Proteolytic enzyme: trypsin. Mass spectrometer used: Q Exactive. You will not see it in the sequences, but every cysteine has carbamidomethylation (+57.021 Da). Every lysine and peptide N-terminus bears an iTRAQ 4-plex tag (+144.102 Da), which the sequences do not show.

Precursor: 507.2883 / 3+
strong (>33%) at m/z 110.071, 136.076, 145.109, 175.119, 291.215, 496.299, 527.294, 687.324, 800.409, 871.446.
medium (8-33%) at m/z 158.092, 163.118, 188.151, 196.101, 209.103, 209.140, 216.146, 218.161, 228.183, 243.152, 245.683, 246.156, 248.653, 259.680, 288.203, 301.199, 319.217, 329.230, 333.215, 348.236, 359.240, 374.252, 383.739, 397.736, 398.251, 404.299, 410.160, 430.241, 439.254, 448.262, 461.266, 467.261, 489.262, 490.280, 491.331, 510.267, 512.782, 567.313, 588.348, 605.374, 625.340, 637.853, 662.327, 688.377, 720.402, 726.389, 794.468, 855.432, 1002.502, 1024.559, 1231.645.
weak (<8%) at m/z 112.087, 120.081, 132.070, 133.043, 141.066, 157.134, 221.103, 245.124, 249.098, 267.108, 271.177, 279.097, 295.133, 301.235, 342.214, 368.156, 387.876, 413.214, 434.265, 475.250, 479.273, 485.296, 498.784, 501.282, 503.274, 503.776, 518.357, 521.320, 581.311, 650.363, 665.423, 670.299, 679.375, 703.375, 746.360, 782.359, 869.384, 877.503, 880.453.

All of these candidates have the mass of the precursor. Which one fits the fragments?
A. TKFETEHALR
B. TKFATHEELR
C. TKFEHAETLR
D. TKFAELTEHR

A, that is, TKFETEHALR.

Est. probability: 99%
Labelled peaks: 110.071 (Imm-H), 175.119 (y1), 145.109 (cleaved tag), 496.299 (y4), 397.736 (b4 2+), 359.240 (y3), 726.389 (y6), 512.782 (b6 2+), 158.092 (y1-NH3), 1002.502 (y8), 248.653 (y4 2+), 439.254 (b5-H2O 2+), 625.340 (y5), 218.161 (a1), 1024.559 (b6), 259.680 (b2 2+), 855.432 (y7), 794.468 (b4), 288.203 (y2), 246.156 (b1), 448.262 (b5 2+), 637.853 (y9 2+), 333.215 (b3 2+), 650.363 (KFET internal), 581.311 (b7 2+), 479.273 (y4-NH3), 120.081 (Imm-F), 503.776 (b6-H2O 2+), 112.087 (Imm-R-NH3), 501.282 (precursor-H2O 3+), 518.357 (b2), 877.503 (b5-H2O), 368.156 (TEH internal), 665.423 (b3), 271.177 (y2-NH3), 342.214 (y3-NH3)